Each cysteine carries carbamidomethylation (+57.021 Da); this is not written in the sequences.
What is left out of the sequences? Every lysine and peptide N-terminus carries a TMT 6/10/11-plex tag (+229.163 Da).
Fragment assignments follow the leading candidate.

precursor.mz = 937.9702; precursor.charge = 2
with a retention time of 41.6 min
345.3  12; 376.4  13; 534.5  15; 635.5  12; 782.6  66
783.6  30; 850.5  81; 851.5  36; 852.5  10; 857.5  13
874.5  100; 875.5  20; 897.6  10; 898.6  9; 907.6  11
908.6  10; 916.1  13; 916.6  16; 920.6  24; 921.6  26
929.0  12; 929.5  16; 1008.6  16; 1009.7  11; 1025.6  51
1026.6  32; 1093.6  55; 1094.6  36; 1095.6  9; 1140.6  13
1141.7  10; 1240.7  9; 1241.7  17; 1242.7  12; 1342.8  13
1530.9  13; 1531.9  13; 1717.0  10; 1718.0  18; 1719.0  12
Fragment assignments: y1 +K at 376.4, y3 +SA at 534.5, y4 +T at 635.5, y5 +F at 782.6, y6 +N[+0.9840] at 897.6, y7 +Q at 1025.6, y8 +D at 1140.6, y9 +T at 1241.7, y10 +T at 1342.8, y12 +ST at 1530.9, b1 +N[+0.9840] at 345.3, b6 at 850.5, b8 +QN[+0.9840] at 1093.6, b9 +F at 1240.7, y7-NH3 at 1008.6, parent-H2O++ at 929.0, y5 M+1 at 783.6, b6 M+1 at 851.5, y7-NH3 M+1 at 1009.7, y7 M+1 at 1026.6, b8 M+1 at 1094.6, y8 M+1 at 1141.7, y9 M+1 at 1242.7, y12 M+1 at 1531.9
Top hit: N[+0.9840]STTTDQN[+0.9840]FTSAK
Confidence: almost certain
Modifications: deamidation on N1 and deamidation on N8; Molecular formula: C73[13C]8H129N17[15N]2O31; Calculated monoisotopic mass: 1873.9311 Da; Precursor mass error: -2.8 ppm; Share of listed intensity explained: 65%; Cleavages seen: 10 of 12; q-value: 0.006; Observed mass: 1873.926 Da

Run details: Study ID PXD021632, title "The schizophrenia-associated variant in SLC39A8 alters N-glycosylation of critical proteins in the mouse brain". The study asks whether the schizophrenia-associated A391T variant of the manganese transporter SLC39A8 changes protein N-glycosylation in the brain, using homozygous knock-in mice compared with wild type. Cortex N-glycopeptides from several mice were enriched, TMT-labelled, pooled and fractionated by high-pH reversed phase. These runs are fractions of one multiplexed pool. Experimental condition: organism: Mus musculus; material: cerebral cortex; time: adult; extract: N-glycopeptides (HILIC and multi-lectin enrichment, PNGase F deglycosylated); fraction: 8. Peptides were generated by digestion with trypsin. Instrument: Orbitrap Fusion Lumos, CID. Fragments were measured at unit resolution, so match them within 0.5 m/z.